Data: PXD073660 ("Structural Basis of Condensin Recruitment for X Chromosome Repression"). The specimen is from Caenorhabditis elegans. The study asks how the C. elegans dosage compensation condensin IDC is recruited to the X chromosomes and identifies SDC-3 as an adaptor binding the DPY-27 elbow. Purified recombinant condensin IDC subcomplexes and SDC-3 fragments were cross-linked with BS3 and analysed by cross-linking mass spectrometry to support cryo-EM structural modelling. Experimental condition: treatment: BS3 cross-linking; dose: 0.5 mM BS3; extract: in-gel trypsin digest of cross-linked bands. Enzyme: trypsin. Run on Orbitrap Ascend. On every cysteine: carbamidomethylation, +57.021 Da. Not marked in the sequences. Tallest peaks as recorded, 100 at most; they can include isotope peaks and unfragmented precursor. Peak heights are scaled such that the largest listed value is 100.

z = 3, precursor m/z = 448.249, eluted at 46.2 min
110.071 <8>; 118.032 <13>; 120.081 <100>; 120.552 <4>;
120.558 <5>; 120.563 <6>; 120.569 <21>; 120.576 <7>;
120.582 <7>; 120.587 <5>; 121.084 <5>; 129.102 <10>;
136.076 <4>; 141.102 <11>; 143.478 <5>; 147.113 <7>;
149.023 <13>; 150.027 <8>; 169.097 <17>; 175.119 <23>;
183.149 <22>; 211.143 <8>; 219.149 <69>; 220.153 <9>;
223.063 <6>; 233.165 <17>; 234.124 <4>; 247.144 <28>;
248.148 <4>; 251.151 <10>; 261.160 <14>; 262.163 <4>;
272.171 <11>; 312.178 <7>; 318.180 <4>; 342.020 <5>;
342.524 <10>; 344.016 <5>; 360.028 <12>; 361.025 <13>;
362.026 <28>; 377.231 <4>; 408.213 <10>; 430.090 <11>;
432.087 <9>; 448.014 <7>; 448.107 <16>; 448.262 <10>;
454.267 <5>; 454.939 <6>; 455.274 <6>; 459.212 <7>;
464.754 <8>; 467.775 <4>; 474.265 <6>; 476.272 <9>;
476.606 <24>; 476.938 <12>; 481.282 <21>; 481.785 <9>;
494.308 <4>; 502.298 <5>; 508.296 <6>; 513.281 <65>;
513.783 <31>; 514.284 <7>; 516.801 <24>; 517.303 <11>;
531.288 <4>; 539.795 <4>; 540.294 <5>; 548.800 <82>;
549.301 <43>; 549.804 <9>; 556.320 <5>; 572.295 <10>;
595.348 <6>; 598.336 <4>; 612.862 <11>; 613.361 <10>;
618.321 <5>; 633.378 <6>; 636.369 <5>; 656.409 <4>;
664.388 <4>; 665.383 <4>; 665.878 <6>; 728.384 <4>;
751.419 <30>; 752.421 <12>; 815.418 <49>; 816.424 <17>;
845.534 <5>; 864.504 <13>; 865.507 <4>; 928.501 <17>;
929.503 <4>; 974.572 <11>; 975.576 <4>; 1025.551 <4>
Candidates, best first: {"FVAPISK[+27.9949]LM[+15.9949]HR": "85%"}
Matched intensity: 64%
Bonds covered: 10 of 10
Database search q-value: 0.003
Organism: Caenorhabditis elegans
Ion assignments:
ion	m/z
immonium H	110.071
immonium F	120.081
int AP-CO	141.102
int AP	169.097
y1	175.119
int PI-CO	183.149
int PI	211.143
a2	219.149
a2 13C	220.153
b2	247.144
b2 13C	248.148
y2	312.178
b3	318.180
y8+++	342.524
y6++	408.213
int PISK[+27.9949]	454.267
y3	459.212
y7++	464.754
y8-CH4SO++	481.282
y8-CH4SO++ 13C	481.785
y4-CH4SO	508.296
y8++	513.281
y8++ 13C	513.783
y8++ 13C2	514.284
y9-CH4SO++	516.801
y9-CH4SO++ 13C	517.303
y9-H2O++	539.795
y9-H2O++ 13C	540.294
y9++	548.800
y9++ 13C	549.301
y9++ 13C2	549.804
y4	572.295
y10++	598.336
y5-CH4SO	664.388
y5	728.384
y6-CH4SO	751.419
y6-CH4SO 13C	752.421
y6	815.418
y6 13C	816.424
y7-CH4SO	864.504
y7-CH4SO 13C	865.507
y7	928.501
y7 13C	929.503
y8	1025.551